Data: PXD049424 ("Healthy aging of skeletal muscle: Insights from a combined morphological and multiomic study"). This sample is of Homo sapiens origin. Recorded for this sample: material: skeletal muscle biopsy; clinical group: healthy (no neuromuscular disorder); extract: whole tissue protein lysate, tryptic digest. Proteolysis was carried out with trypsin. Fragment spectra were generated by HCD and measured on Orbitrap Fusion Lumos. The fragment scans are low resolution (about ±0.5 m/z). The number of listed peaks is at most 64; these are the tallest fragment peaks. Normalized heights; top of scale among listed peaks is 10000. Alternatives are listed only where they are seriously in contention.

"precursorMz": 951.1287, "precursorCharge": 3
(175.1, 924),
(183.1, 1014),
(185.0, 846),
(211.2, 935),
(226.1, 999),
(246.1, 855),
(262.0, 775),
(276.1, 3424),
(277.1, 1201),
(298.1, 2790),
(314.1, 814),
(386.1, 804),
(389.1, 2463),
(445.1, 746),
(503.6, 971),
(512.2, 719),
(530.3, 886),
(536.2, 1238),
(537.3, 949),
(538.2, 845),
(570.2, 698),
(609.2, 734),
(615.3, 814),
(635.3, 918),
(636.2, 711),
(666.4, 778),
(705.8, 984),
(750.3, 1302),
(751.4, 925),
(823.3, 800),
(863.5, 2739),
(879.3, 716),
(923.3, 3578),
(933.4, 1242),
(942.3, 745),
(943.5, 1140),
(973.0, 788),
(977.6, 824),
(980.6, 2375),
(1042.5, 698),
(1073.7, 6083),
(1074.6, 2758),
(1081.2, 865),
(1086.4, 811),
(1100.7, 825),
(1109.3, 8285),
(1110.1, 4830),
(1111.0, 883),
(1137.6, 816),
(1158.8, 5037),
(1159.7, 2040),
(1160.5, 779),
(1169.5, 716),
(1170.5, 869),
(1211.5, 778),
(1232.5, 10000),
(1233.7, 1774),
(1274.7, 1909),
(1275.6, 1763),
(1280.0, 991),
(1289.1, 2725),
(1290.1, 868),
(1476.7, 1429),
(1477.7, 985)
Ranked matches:
1) DC(cam)IFVAWDRPDSDGGSPIIGYLIER: near certain
Mass error: -0.1 ppm
Share of listed intensity explained: 57%
Cleavages seen: 13 of 24
Source protein: Titin (TTN, Q8WZ42)
Order not shown by the fragments: D1-C2, A6-W7, R9-D11, S12-D13, G15-I18, G20-Y21, L22-E24
Peak assignments: y1 175.1, y4 530.3, y6 750.3, y7 863.5, y11²⁺ 609.2, y12 1274.7, y14 1476.7, y17²⁺ 923.3, y18²⁺ 980.6, y20²⁺ 1109.3, y21²⁺ 1158.8, y23²⁺ 1289.1, b2 276.1, b3 389.1, b4 536.2, b5 635.3, y4-H2O 512.2, b19-H2O²⁺ 1042.5, y19²⁺ or y9 1073.7, y22²⁺ or a10 1232.5, y12 isotope 1275.6, y14 isotope 1477.7